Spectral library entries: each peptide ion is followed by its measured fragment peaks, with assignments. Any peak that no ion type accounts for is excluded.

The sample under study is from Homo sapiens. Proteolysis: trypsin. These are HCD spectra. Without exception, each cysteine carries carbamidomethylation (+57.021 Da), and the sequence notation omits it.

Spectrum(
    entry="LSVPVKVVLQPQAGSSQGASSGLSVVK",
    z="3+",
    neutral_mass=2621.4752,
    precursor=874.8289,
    ms2=[(101.07, 14, "Q immonium"), (129.10, 19, "y_1-H2O"), (130.09, 4, "y_1-NH3"), (147.11, 16, "y_1"), (169.13, 5, "internal-VP-CO"), (173.13, 9, "y_3++"), (183.11, 8, "b_2-H2O"), (197.13, 3, "internal-VP"), (198.12, 4, "internal-QP-CO"), (201.12, 19, "b_2"), (226.12, 61, "internal-QP"), (242.15, 5, "internal-LQ"), (246.18, 13, "y_2"), (282.18, 37, "b_3-H2O"), (297.15, 30, "internal-PQA"), (325.22, 13, "internal-PVK"), (354.18, 15, "internal-QPQ"), (424.29, 7, "internal-VPVK"), (432.28, 21, "y_4"), (523.36, 12, "internal-PVKVV"), (602.38, 16, "y_6"), (636.44, 24, "internal-PVKVVL"), (667.85, 4, "y_15++"), (680.42, 8, "b_13++"), (689.42, 17, "y_7"), (723.47, 13, "b_7"), (771.39, 10, "y_17-H2O++"), (771.89, 20, "y_17-NH3++"), (776.45, 31, "y_8"), (780.40, 100, "y_17++"), (822.54, 23, "b_8"), (847.49, 15, "y_9"), (904.50, 80, "y_10"), (935.62, 20, "b_9"), (1015.53, 14, "y_11-NH3"), (1032.57, 22, "y_11"), (1045.67, 5, "b_10-H2O"), (1046.65, 9, "b_10-NH3"), (1063.68, 89, "b_10"), (1119.59, 29, "y_12"), (1153.62, 9, "y_24-NH3++"), (1162.14, 12, "y_24++"), (1206.62, 20, "y_13"), (1263.64, 52, "y_14"), (1334.69, 37, "y_15"), (1559.79, 22, "y_17"), (1560.80, 23, "y_17 13C")]
)
P(correct): 0.99

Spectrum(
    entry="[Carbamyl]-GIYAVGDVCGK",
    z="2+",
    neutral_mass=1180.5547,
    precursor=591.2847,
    ms2=[(84.08, 15, "K-NH3 immonium"), (86.10, 100, "L/I immonium"), (129.10, 28, "y_1-H2O"), (130.09, 11, "y_1-NH3"), (133.04, 7, "C(cam) immonium"), (136.08, 83, "Y immonium"), (143.12, 10, "internal-AV-CO"), (147.11, 14, "y_1"), (157.10, 9, "internal-VG"), (171.11, 4, "internal-AV"), (186.12, 13, "a_2"), (204.13, 11, "y_2"), (207.11, 15, "internal-YA-CO"), (214.12, 49, "b_2"), (235.11, 7, "internal-YA"), (260.11, 3, "internal-VC"), (272.12, 9, "internal-VGD"), (343.16, 2, "internal-AVGD"), (364.16, 35, "y_3"), (377.18, 36, "b_3"), (445.22, 2, "y_4-H2O"), (448.22, 7, "b_4"), (463.23, 17, "y_4"), (578.26, 3, "y_5"), (635.28, 23, "y_6"), (734.35, 15, "y_7"), (805.39, 18, "y_8"), (968.46, 2, "y_9")]
)
P(correct): 0.99

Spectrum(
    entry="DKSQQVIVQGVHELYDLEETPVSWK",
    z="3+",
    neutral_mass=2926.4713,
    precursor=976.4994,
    ms2=[(110.07, 24, "H immonium"), (129.10, 58, "y_1-H2O"), (130.09, 9, "y_1-NH3"), (136.08, 13, "Y immonium"), (147.11, 20, "y_1"), (159.09, 20, "W immonium"), (216.10, 11, "internal-SQ"), (226.12, 67, "b_2-H2O"), (228.13, 9, "internal-QV"), (244.13, 52, "b_2"), (266.15, 8, "internal-PVS-H2O"), (267.11, 10, "internal-HE"), (284.16, 8, "internal-PVS"), (313.15, 13, "b_3-H2O"), (331.16, 17, "b_3"), (333.19, 37, "y_2"), (344.16, 13, "internal-SQQ"), (420.23, 66, "y_3"), (442.19, 15, "b_4-NH3"), (443.23, 19, "internal-SQQV"), (459.22, 10, "b_4"), (569.27, 8, "b_5-H2O"), (570.26, 13, "b_5-NH3"), (587.28, 18, "b_5"), (616.35, 100, "y_5"), (660.36, 40, "b_12++"), (669.33, 11, "b_6-NH3"), (686.35, 38, "b_6"), (716.37, 8, "b_13-NH3++"), (717.39, 40, "y_6"), (724.88, 75, "b_13++"), (772.92, 12, "b_14-NH3++"), (781.42, 53, "b_14++"), (799.43, 30, "b_7"), (846.44, 33, "y_7"), (862.95, 30, "b_15++"), (873.43, 35, "y_14++"), (873.93, 43, "y_14++ 13C"), (898.50, 26, "b_8"), (920.47, 41, "b_16++"), (942.47, 9, "y_16-H2O++"), (951.48, 15, "y_16++"), (951.98, 29, "y_16++ 13C"), (970.51, 38, "parent-H2O+++"), (970.83, 83, "parent-NH3+++"), (1006.50, 15, "y_17-H2O++"), (1006.99, 21, "y_17-NH3++"), (1015.50, 10, "y_17++"), (1016.00, 21, "y_17++ 13C"), (1026.55, 15, "b_9"), (1065.04, 44, "y_18++"), (1083.58, 11, "b_10"), (1088.57, 50, "y_9"), (1106.04, 21, "b_19++"), (1121.58, 54, "y_19++"), (1147.58, 10, "b_20-H2O++"), (1148.07, 16, "b_20-NH3++"), (1156.58, 24, "b_20++"), (1171.11, 34, "y_20++"), (1182.65, 26, "b_11"), (1203.59, 56, "y_10"), (1226.15, 8, "y_21-H2O++"), (1226.64, 14, "y_21-NH3++"), (1235.14, 23, "y_21++"), (1289.64, 9, "b_23-NH3++"), (1299.17, 18, "y_22++"), (1333.68, 9, "y_23-H2O++"), (1342.69, 54, "y_23++"), (1366.66, 68, "y_11"), (1479.75, 37, "y_12"), (1608.78, 31, "y_13"), (1745.84, 16, "y_14")]
)
P(correct): 0.99

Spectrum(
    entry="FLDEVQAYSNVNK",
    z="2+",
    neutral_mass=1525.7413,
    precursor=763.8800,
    ms2=[(120.08, 73, "F immonium"), (129.10, 19, "y_1-H2O"), (136.08, 20, "Y immonium"), (147.11, 7, "y_1"), (201.12, 5, "internal-LD-CO"), (202.08, 3, "internal-SN"), (229.12, 12, "internal-LD"), (233.16, 100, "a_2"), (244.13, 4, "y_2-NH3"), (245.08, 32, "internal-DE"), (261.16, 63, "b_2"), (344.15, 32, "internal-DEV"), (358.16, 13, "internal-LDE"), (360.23, 5, "y_3"), (376.19, 49, "b_3"), (457.23, 6, "internal-LDEV"), (474.26, 13, "y_4"), (477.23, 12, "a_4"), (505.23, 26, "b_4"), (561.30, 38, "y_5"), (576.30, 11, "a_5"), (586.28, 10, "b_5-H2O"), (604.30, 11, "b_5"), (707.33, 3, "y_6-NH3"), (724.36, 49, "y_6"), (732.35, 14, "b_6"), (778.38, 4, "y_7-NH3"), (795.40, 56, "y_7"), (905.45, 6, "y_8-H2O"), (906.43, 35, "y_8-NH3"), (923.46, 64, "y_8"), (1022.53, 33, "y_9"), (1053.50, 6, "b_9"), (1151.56, 20, "y_10"), (1266.60, 54, "b_11")]
)
P(correct): 0.99